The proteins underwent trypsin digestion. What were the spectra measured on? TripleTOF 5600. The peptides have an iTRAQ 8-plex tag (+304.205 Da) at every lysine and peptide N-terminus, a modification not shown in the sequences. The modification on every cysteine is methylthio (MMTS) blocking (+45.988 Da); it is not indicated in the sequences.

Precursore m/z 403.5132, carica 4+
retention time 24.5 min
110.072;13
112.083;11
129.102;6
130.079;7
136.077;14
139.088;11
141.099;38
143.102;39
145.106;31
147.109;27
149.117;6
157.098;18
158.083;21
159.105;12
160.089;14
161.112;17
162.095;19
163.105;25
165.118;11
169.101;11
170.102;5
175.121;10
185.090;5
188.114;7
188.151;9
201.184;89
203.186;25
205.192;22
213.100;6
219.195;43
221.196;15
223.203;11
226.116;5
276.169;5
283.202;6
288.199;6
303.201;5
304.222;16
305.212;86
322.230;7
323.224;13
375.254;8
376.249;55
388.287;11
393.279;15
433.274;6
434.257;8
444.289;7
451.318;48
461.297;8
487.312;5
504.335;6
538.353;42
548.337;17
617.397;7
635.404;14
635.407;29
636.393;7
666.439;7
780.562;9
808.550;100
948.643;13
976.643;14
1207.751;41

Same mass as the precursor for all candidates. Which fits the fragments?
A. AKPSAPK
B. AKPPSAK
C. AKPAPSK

Answer C: AKPAPSK.

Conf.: almost certain
Peaks accounted for:
- 305.21: tag ion
- 376.25: b1
- 451.32: y1
- 538.35: y2
- 617.40: y3-H2O
- 635.40: y3
- 780.56: a2
- 808.55: b2
- 948.64: a4
- 976.64: b4